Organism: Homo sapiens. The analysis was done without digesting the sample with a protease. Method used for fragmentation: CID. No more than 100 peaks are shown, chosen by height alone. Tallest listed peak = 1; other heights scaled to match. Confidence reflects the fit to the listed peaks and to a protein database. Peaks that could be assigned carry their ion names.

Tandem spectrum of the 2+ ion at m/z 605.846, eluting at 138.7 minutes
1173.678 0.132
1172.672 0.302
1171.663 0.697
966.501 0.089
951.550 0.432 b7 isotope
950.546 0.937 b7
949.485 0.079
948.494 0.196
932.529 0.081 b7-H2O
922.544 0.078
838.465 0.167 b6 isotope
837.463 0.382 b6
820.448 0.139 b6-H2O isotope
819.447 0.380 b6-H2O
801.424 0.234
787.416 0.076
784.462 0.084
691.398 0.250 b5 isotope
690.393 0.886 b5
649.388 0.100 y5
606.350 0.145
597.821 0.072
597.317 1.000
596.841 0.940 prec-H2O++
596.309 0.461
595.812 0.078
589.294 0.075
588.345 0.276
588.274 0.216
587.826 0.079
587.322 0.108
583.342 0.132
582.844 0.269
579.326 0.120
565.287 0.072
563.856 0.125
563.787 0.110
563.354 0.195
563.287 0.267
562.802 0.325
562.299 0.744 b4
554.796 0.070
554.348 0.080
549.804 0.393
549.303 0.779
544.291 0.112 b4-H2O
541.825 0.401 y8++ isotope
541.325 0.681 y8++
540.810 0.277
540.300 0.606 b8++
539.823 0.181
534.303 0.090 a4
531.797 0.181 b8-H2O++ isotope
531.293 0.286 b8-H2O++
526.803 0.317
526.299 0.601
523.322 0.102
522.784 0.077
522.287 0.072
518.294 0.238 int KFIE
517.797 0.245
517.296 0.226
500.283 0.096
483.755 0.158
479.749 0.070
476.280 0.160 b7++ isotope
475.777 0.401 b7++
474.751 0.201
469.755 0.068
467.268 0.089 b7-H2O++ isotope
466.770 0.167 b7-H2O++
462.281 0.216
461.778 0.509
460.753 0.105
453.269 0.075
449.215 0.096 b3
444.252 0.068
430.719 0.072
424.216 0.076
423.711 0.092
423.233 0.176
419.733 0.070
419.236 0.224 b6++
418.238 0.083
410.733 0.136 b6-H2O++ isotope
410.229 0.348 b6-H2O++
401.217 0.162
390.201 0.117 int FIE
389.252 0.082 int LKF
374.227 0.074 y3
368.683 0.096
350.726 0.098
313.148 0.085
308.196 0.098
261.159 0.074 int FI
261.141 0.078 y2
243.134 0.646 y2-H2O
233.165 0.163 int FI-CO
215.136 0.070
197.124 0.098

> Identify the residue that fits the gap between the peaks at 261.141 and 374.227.
The gap comes to 113.086. The residue that fits is leucine or isoleucine (L/I), residue mass 113.084.

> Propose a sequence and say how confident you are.
ERYLKFIEL (near certain)

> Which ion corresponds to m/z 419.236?
The annotation at m/z 419.236 is b6++, which stands for the first 6 residues (ERYLKF), charge 2+.